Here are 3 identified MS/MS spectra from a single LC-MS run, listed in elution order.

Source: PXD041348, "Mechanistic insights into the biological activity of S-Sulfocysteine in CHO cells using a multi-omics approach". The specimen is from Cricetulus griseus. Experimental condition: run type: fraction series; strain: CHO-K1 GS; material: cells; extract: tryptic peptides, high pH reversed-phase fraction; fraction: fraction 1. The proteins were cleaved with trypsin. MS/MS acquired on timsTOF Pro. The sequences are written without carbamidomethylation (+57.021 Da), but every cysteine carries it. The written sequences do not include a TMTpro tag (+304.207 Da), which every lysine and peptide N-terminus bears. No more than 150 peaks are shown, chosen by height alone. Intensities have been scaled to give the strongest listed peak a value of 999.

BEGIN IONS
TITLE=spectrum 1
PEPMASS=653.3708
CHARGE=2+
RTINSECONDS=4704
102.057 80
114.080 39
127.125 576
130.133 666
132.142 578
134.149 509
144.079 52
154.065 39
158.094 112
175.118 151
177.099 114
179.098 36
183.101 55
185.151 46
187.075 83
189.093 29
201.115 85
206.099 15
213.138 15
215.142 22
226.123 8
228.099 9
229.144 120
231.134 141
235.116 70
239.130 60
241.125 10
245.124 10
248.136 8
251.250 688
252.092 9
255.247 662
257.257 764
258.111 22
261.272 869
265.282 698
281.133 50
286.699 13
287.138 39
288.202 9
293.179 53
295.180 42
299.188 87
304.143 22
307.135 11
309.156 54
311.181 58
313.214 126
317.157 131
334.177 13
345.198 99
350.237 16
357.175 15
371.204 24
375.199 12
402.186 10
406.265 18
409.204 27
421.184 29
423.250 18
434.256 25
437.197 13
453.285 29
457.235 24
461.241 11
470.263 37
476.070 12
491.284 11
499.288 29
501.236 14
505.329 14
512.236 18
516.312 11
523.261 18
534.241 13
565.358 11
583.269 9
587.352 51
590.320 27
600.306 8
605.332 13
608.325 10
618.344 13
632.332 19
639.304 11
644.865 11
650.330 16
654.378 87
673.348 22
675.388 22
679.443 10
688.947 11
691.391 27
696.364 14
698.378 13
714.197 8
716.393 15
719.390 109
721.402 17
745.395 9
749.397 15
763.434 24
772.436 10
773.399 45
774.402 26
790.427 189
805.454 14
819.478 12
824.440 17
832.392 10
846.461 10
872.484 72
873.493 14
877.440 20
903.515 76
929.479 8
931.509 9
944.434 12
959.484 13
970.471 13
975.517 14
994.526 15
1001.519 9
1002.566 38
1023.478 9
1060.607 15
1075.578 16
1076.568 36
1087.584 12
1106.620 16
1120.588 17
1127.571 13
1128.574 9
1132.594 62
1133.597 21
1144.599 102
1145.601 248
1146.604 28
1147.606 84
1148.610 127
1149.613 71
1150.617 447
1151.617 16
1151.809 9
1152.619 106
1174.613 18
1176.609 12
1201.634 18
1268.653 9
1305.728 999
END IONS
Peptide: EVGEALVER
Confidence in the match: 0.90
Other possibilities: n/a
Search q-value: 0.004; Neutral mass: 1304.727 Da; Order not shown by the fragments: V2-G3, V7-E8
Fragment assignments: tag reporter 127.125, tag reporter 130.133, tag reporter 132.142, tag reporter 134.149, y1-NH3 158.094, y1 175.118, y2-NH3 287.138, a1 406.265, b1 434.256, y4-NH3 499.288, a2 505.329, y4 516.312, y5 587.352, a4 691.391, y6-H2O 698.378, y6 716.393, b4 719.390, b5 790.427, y8 872.484, y8 M+1 873.493, b6 903.515, precursor 1305.728

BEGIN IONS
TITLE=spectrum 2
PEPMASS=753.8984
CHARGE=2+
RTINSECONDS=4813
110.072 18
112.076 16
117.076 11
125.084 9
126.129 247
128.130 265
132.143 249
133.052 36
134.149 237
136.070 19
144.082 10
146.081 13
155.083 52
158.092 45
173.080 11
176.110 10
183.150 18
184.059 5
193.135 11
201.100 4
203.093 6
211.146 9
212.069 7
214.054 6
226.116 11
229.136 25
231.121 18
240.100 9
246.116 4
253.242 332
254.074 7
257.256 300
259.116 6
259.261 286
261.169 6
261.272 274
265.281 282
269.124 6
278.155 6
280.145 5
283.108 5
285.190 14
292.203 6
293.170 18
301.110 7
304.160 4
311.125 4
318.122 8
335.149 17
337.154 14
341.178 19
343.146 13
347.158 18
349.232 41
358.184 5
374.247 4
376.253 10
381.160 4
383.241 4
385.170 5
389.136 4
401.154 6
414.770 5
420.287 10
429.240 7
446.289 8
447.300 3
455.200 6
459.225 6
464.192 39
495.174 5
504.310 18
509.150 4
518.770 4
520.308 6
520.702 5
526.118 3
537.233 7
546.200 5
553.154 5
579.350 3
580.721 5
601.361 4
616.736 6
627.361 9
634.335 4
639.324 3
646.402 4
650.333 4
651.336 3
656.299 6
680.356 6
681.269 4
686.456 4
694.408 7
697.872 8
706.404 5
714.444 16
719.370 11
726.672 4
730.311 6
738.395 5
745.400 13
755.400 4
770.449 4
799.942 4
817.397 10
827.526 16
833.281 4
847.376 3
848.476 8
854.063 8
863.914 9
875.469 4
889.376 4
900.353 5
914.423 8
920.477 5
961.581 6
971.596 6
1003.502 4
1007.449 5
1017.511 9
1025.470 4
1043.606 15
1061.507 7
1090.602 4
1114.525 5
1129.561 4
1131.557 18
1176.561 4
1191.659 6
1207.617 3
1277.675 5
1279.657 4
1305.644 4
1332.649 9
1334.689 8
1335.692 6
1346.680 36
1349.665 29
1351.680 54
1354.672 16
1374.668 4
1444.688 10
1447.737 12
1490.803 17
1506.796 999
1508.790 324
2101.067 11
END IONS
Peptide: AAGPLLTDECR
Confidence in the match: 0.90
Other possibilities: n/a
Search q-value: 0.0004; Neutral mass: 1505.782 Da; Order not shown by the fragments: A2-G3, T7-D8, C10-R11
Fragment assignments: tag reporter 126.129, tag reporter 128.130, tag reporter 132.143, tag reporter 134.149, y1-NH3 158.092, y2-NH3 318.122, y2 335.149, b1 376.253, y3 464.192, b3 504.310, b4 601.361, a5 686.456, b5 714.444, b6 827.526, b8 1043.606, y10-NH3 1114.525, precursor 1506.796

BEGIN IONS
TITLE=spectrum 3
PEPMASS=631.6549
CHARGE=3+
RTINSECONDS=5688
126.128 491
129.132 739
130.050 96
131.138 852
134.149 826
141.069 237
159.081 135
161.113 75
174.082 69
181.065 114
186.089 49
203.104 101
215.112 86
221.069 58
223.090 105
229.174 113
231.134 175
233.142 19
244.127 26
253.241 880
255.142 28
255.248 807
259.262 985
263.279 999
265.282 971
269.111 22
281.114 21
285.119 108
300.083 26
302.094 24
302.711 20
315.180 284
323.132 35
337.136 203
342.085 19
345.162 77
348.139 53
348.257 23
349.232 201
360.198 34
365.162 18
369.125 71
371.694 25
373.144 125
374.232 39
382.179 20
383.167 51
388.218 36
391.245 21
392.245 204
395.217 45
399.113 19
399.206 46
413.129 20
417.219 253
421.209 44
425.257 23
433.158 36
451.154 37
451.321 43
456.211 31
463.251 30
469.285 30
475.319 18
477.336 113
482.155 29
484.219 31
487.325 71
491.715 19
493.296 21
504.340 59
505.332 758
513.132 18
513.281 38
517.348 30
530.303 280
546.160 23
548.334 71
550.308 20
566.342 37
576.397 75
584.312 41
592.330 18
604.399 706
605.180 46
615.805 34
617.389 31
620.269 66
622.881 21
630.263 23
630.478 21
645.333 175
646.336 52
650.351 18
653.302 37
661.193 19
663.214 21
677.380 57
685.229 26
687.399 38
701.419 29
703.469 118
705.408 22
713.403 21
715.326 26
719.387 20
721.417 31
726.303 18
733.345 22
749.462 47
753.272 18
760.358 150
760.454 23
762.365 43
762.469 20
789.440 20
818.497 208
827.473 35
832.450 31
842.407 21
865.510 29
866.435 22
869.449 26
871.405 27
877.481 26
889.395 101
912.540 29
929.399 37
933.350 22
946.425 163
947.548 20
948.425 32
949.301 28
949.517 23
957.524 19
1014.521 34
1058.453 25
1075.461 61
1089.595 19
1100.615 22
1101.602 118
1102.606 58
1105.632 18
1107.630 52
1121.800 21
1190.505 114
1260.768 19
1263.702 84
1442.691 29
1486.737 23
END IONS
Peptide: SLVVDEGEDDLGQGR
Confidence in the match: 0.99
Other possibilities: n/a
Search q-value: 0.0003; Neutral mass: 1891.943 Da; Order not shown by the fragments: Q13-R15
Fragment assignments: tag reporter 126.128, tag reporter 129.132, tag reporter 131.138, tag reporter 134.149, y2-NH3 215.112, y3 360.198, b1 392.245, y4 417.219, a2 477.336, b2-H2O 487.325, b2 505.332, y5-NH3 513.281, y5 530.303, a3 576.397, b3 604.399, y6 645.333, y6 M+1 646.336, b4 703.469, y7 760.358, b5 818.497, y8-H2O 871.405, y8 889.395, y9-NH3 929.399, y9 946.425, b6 947.548, y10-NH3 1058.453, y10 1075.461, y11 1190.505